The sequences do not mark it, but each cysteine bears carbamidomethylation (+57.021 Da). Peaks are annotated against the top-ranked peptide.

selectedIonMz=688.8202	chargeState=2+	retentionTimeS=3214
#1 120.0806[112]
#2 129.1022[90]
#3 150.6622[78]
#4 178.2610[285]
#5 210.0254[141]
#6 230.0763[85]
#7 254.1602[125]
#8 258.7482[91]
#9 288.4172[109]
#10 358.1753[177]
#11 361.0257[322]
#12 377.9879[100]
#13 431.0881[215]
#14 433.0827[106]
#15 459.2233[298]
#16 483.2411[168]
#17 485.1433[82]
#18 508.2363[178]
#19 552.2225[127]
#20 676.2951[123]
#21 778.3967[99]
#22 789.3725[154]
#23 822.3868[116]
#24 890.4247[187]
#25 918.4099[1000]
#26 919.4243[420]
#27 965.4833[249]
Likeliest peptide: unassigned

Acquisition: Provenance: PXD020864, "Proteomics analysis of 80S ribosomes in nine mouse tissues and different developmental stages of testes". Species sampled: Mus musculus. The study profiles the protein composition of 80S monosomes purified from nine adult mouse tissues to look for tissue-specific ribosome heterogeneity. It also profiles testes at 1, 2, 3 and 4 weeks after birth to follow ribosome composition during testis development. 80S monosomes isolated; proteins extracted in urea buffer, trypsin digested, desalted on tC18 Sep-Pak; nanoLC (Easy-nLC 1200, PepMap C18 trap and 25 cm analytical column) coupled to Orbitrap Fusion Lumos. Recorded for this sample: material: brain; time: adult; extract: 80S ribosome (monosome) proteins. Enzymatic digestion was performed using trypsin. These are HCD spectra acquired on Orbitrap Fusion Lumos.